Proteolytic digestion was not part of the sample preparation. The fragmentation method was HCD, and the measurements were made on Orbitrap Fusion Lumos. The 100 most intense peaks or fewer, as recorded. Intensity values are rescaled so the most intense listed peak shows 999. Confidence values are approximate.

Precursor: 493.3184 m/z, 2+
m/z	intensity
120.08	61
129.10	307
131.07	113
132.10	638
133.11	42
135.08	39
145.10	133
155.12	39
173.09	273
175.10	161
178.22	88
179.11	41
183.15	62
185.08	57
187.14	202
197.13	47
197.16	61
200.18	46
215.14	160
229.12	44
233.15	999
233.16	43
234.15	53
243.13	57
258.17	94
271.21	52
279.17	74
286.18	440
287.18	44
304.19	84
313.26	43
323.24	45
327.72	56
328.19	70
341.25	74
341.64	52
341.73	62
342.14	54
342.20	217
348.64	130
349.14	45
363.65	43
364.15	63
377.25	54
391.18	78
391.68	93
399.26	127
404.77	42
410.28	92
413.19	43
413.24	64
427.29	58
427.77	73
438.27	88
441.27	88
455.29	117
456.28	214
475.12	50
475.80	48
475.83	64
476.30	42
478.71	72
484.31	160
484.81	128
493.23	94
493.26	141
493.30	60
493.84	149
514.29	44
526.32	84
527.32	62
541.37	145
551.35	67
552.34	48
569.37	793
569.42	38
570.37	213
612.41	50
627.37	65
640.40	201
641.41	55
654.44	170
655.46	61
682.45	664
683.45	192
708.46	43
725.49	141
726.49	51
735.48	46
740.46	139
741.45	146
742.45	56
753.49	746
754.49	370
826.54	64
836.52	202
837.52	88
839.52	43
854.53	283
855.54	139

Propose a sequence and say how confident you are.
KVLDIIATI
Estimated probability: 0.99

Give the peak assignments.
132.10 y1, 133.11 y1 isotope, 145.10 internal AT-CO, 173.09 internal AT, 200.18 a2, 215.14 y2-H2O, 229.12 internal LD, 233.15 y2, 234.15 y2 isotope, 286.18 y3-H2O, 287.18 y3-H2O isotope, 304.19 y3, 313.26 a3, 323.24 b3-H2O, 328.19 internal VLD, 341.25 b3, 341.73 b6++, 342.20 internal LDI, 377.25 b7++, 399.26 y4-H2O, 413.24 internal DIIA, 427.77 b8++, 438.27 b4-H2O, 441.27 internal VLDI, 455.29 internal LDII, 456.28 b4, 484.31 precursor-H2O++, 484.81 precursor-H2O++ isotope, 541.37 a5, 551.35 b5-H2O, 552.34 b5-NH3, 569.37 b5, 570.37 b5 isotope, 627.37 y6-H2O, 682.45 b6, 683.45 b6 isotope, 725.49 a7, 735.48 b7-H2O, 740.46 y7-H2O, 753.49 b7, 754.49 b7 isotope, 826.54 a8, 836.52 b8-H2O, 837.52 b8-H2O isotope, 839.52 y8-H2O, 854.53 b8, 855.54 b8 isotope

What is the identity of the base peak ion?
The peak at m/z 233.15 is the ion y2, which here means the last 2 residues (TI), charge 1+.

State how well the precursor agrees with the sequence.
The error is +0.3 ppm, given a calculated m/z of 493.3182.

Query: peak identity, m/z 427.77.
m/z 427.77 is assigned as b8++, that is, the first 8 residues (KVLDIIAT), charge 2+.